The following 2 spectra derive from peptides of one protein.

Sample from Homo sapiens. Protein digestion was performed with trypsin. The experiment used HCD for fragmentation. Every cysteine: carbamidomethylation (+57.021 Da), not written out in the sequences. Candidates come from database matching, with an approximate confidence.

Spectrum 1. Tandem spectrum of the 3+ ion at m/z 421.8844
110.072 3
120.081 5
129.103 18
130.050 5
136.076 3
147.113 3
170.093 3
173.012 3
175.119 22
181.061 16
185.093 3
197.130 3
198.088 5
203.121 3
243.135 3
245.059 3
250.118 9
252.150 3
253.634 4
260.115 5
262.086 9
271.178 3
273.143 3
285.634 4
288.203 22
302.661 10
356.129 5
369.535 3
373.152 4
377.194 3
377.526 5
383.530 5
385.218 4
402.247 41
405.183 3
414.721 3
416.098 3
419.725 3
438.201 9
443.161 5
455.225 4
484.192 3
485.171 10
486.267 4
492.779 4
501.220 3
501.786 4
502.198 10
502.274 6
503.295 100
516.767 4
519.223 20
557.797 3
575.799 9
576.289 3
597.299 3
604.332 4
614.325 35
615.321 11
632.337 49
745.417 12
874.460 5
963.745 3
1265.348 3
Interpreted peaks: 175.119 is y1 +R | 288.203 is y2 +L | 402.247 is y3 +N | 503.295 is y4 +T | 252.150 is y4++ | 632.337 is y5 +E | 745.417 is y6 +I | 874.460 is y7 +E | 501.786 is y8++ +K | 262.086 is b2 +NM(ox) | 519.223 is b4 +KE | 260.115 is b4++ | 271.178 is y2-NH3 | 385.218 is y3-NH3 | 486.267 is y4-NH3 | 614.325 is y5-H2O | 492.779 is y8-H2O++ | 198.088 is b2-CH4SO | 245.059 is b2-NH3 | 373.152 is b3-NH3 | 455.225 is b4-CH4SO | 502.198 is b4-NH3 | 243.135 is EI internal | 405.183 is M(ox)KE internal
Possible identities: {"NM(ox)KEIETNLR": "99%"}

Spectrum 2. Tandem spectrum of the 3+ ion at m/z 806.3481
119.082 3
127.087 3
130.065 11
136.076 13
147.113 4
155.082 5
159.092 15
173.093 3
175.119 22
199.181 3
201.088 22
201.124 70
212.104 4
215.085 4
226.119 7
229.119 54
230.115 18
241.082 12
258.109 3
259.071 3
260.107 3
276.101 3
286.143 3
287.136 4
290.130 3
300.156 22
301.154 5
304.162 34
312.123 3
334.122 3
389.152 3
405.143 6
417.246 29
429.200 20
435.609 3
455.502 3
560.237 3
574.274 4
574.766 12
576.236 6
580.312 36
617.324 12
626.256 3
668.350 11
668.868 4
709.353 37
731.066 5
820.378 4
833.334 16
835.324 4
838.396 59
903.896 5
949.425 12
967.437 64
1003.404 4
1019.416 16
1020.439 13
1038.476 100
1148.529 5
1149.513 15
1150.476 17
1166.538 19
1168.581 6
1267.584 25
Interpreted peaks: 175.119 is y1 +R | 304.162 is y2 +E | 417.246 is y3 +L | 580.312 is y4 +Y | 709.353 is y5 +E | 838.396 is y6 +E | 967.437 is y7 +E | 1038.476 is y8 +A | 1166.538 is y9 +Q | 1267.584 is y10 +T | 229.119 is b2 +DL | 300.156 is b3 +A | 429.200 is b4 +E | 576.236 is b5 +M(ox) | 833.334 is b7 +QE | 1019.416 is b8 +W | 287.136 is y2-NH3 | 820.378 is y6-H2O | 949.425 is y7-H2O | 1148.529 is y9-H2O | 1149.513 is y9-NH3 | 574.766 is y9-H2O++ | 201.124 is a2 | 173.093 is AE-CO internal | 201.088 is AE internal | 212.104 is TQ-H2O internal | 230.115 is TQ internal | 258.109 is QE internal | 276.101 is M(ox)Q internal | 405.143 is EM(ox)Q internal | 136.076 is immonium Y | 159.092 is immonium W
Possible identities: {"DLAEM(ox)QEWMTQAEEEYLER": "99%"}

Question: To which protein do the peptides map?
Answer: Utrophin (UTRN, P46939).